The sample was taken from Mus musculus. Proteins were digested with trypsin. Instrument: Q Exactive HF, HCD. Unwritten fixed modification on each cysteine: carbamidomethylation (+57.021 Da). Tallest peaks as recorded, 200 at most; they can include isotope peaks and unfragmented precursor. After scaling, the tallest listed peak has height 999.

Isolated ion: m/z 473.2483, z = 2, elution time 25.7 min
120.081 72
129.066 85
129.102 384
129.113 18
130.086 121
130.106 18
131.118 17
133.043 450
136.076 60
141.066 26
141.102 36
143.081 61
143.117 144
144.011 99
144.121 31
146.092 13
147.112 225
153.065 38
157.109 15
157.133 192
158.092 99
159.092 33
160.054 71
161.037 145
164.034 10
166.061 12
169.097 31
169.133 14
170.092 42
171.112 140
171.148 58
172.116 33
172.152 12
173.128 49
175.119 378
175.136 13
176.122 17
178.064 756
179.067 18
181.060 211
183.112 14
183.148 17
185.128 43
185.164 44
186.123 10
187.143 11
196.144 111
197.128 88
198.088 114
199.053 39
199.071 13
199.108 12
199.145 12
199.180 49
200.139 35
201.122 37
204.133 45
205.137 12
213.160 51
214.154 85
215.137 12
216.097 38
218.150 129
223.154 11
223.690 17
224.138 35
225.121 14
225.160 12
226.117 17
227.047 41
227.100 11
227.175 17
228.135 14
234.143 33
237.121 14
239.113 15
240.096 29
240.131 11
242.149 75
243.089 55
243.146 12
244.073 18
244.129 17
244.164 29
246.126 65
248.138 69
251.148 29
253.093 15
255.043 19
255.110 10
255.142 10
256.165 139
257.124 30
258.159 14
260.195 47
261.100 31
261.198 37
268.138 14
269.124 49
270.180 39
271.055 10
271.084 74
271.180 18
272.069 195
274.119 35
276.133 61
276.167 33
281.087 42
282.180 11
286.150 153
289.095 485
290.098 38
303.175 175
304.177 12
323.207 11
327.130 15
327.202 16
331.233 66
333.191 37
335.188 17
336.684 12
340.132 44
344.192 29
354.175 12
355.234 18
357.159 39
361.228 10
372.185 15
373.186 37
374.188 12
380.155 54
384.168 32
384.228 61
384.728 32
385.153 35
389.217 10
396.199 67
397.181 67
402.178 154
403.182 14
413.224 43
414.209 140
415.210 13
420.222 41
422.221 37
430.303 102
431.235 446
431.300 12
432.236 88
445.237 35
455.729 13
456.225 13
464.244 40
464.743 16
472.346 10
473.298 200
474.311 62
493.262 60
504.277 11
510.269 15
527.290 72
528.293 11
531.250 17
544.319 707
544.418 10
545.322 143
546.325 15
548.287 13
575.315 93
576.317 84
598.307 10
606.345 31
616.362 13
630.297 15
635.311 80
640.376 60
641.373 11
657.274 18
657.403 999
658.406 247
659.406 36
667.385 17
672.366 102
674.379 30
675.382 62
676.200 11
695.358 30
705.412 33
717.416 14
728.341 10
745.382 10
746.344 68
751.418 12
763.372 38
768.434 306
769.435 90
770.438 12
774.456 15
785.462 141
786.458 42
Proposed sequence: CQLLQQR [near certain, 99%]
Backbone bonds with an ion: 6 of 6
Source protein: Hsp70-binding protein 1 (Hspbp1, Q99P31)
Location: 323-329
Organism: Mus musculus
Matched peaks: y1+ = 175.119; y2+ = 303.175; y3+ = 431.235; y4+ = 544.319; y5+ = 657.403; y6+ = 785.462; b2+ = 289.095; b3+ = 402.178; y1-H2O+ = 157.109; y1-NH3+ = 158.092; y2-NH3+ = 286.150; y3-H2O+ = 413.224; y3-NH3+ = 414.209; y4-NH3+ = 527.290; y5-NH3+ = 640.376; y6-NH3+ = 768.434; b2-H2O+ = 271.084; b2-NH3+ = 272.069; b3-H2O+ = 384.168; b3-NH3+ = 385.153; a1+ = 133.043; a2+ = 261.100; precursor-H2O++ = 464.244; int LL-CO = 199.180; int LL = 227.175; int QQ = 257.124; int QLL = 355.234; R immonium = 129.113; y1+ iso1 = 176.122; b2+ iso1 = 290.098; y2+ iso1 = 304.177; b3+ iso1 = 403.182; y3-NH3+ iso1 = 415.210; y3+ iso1 = 432.236; precursor-H2O++ iso1 = 464.743; y4-NH3+ iso1 = 528.293; y4+ iso1 = 545.322; y4+ iso2 = 546.325; y5-NH3+ iso1 = 641.373; y5+ iso1 = 658.406; y5+ iso2 = 659.406; y6-NH3+ iso1 = 769.435; y6-NH3+ iso2 = 770.438; y6+ iso1 = 786.458
Looks chimeric with: QIVIASTSK, charge 2, m/z 473.78; its peaks: y1+ = 147.112; y2+ = 234.143; b2+ = 242.149; y4+ = 422.221; y5+ = 493.262; y6+ = 606.345; y7+ = 705.412